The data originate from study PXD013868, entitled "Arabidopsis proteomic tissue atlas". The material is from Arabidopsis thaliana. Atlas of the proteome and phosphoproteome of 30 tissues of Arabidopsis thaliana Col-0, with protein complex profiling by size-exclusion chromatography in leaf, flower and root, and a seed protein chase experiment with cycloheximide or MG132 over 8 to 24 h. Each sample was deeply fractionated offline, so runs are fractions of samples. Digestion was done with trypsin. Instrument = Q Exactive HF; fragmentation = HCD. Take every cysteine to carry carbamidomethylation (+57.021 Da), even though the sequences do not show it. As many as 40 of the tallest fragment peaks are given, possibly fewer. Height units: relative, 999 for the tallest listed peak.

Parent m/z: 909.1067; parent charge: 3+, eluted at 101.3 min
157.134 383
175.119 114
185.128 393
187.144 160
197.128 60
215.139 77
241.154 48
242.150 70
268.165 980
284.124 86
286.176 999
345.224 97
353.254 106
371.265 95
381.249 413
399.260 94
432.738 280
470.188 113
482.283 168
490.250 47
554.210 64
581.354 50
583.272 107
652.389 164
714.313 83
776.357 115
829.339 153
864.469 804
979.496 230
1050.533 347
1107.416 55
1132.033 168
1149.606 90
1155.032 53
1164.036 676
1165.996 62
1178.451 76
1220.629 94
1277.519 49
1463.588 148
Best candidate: AITLPGEGEIMDMM[+15.9949]AVADPDAVHAVR 0.35; AITLPGEGEIMDM[+15.9949]MAVADPDAVHAVR 0.35; AITLPGEGEIM[+15.9949]DMMAVADPDAVHAVR 0.30
Too few site-determining ions to place the modification firmly.
Labelled peaks for the leading candidate: 157.134 (a2), 175.119 (y1), 185.128 (b2), 187.144 (int(IT-CO)), 197.128 (int(IT-H2O)), 215.139 (int(IT)), 242.150 (int(AVA)), 268.165 (b3-H2O), 284.124 (int(PGE)), 286.176 (b3), 345.224 (y3), 371.265 (a4), 381.249 (b4-H2O), 399.260 (b4), 432.738 (y8²⁺), 470.188 (int(PGEGE)), 482.283 (y4), 490.250 (y9²⁺), 581.354 (y5), 583.272 (int(PGEGEI)), 652.389 (y6), 864.469 (y8), 979.496 (y9), 1050.533 (y10), 1132.033 (y22-CH4SO²⁺), 1149.606 (y11), 1155.032 (y22-H2O²⁺), 1164.036 (y22²⁺), 1220.629 (y12)